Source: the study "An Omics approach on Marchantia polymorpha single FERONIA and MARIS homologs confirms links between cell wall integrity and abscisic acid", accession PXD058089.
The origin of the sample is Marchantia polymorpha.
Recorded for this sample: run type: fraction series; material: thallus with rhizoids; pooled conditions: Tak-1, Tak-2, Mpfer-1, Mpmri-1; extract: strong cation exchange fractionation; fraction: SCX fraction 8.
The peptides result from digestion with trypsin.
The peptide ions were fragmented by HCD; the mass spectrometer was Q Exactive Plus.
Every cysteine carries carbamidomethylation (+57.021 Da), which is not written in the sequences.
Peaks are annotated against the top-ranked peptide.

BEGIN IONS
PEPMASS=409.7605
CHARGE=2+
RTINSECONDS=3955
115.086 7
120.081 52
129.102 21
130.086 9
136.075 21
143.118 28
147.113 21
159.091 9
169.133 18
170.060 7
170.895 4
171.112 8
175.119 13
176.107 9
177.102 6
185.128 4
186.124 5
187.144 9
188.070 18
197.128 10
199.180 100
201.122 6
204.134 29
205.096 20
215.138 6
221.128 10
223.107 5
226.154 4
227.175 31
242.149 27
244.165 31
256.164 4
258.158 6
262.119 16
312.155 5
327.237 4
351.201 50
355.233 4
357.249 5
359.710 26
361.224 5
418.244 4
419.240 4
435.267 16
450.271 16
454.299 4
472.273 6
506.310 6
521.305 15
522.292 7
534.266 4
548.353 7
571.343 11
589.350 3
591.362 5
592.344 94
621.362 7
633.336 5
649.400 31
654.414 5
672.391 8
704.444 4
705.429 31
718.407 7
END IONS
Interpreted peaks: {"147.113": "y1 +K", "204.134": "y2 +G", "351.201": "y3 +F", "450.271": "y4 +V", "521.305": "y5 +A", "592.344": "y6 +A", "705.429": "y7 +L", "227.175": "b2 +IL", "129.102": "y1-H2O", "130.086": "y1-NH3", "186.124": "y2-H2O", "199.180": "a2", "143.118": "internal-AV-CO", "171.112": "internal-AV", "177.102": "internal-FG-CO", "185.128": "internal-LA", "205.096": "internal-FG", "242.149": "internal-AAV", "256.164": "internal-LAA", "355.233": "internal-LAAV", "120.081": "imm F"}
Sequence: ILAAVFGK
Estimated confidence: 99%
Formula: C40H67N9O9 | Error: +0.3 ppm | Share of listed intensity explained: 59% | Backbone bonds with an ion: 7 of 7 | From protein: Uncharacterized protein (AXG93_209s1180, A0A176VHK3) | Protein positions: 350-357 | Organism: Marchantia polymorpha | Measured neutral mass: 817.506 Da | Stretches of unproven order: none